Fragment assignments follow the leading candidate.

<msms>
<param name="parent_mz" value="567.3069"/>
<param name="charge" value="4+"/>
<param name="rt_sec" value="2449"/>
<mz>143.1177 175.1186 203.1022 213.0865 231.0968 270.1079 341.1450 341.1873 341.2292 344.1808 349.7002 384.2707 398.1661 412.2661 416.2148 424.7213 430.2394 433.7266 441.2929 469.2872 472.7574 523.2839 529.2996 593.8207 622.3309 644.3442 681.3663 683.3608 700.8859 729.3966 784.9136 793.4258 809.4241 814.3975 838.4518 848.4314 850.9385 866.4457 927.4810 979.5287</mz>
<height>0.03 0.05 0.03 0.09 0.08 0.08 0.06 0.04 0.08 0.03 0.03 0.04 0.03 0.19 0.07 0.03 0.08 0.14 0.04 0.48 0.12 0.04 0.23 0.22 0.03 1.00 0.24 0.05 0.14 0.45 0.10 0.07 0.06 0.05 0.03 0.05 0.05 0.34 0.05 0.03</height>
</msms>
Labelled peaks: 175.1186 = y(1) +R, 430.2394 = y(4) +PSA, 416.2148 = y(7)^2+ +MNR, 472.7574 = y(8)^2+ +L, 529.2996 = y(9)^2+ +I, 593.8207 = y(10)^2+ +E, 644.3442 = y(11)^2+ +T, 700.8859 = y(12)^2+ +I, 729.3966 = y(13)^2+ +G, 793.4258 = y(14)^2+ +Q, 850.9385 = y(15)^2+ +D, 341.2292 = b(3) +RAL, 412.2661 = b(4) +A, 469.2872 = b(5) +G, 681.3663 = b(7) +PD, 341.1873 = b(7)^2+, 809.4241 = b(8) +Q, 866.4457 = b(9) +G, 433.7266 = b(9)^2+, 979.5287 = b(10) +I, 683.3608 = y(6)-NH3, 814.3975 = y(7)-NH3, 927.4810 = y(8)-NH3, 784.9136 = y(14)-NH3^2+, 848.4314 = b(9)-H2O, 424.7213 = b(9)-H2O^2+, 384.2707 = a(4), 441.2929 = a(5), 838.4518 = a(9), 203.1022 = TE-CO internal, 213.0865 = PD internal, 231.0968 = TE internal, 270.1079 = GPD internal, 341.1450 = PDQ internal, 344.1808 = ITE internal, 398.1661 = GPDQ internal
Candidate: RALAGPDQGITEILMNRPSAR - near certain
Molecular formula: C95H164N32O30S; Calculated mass: 2265.2012 Da; Matched intensity: 97%; From protein: Enoyl-CoA hydratase domain-containing protein 2, mitochondrial (ECHDC2, Q86YB7); Protein positions: 33-53; Protein's organism: Homo sapiens; Order taken from the database: R1-L3, M15-R17, P18-A20

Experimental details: Sampled organism(s): Homo sapiens. Fragmentation was carried out by HCD.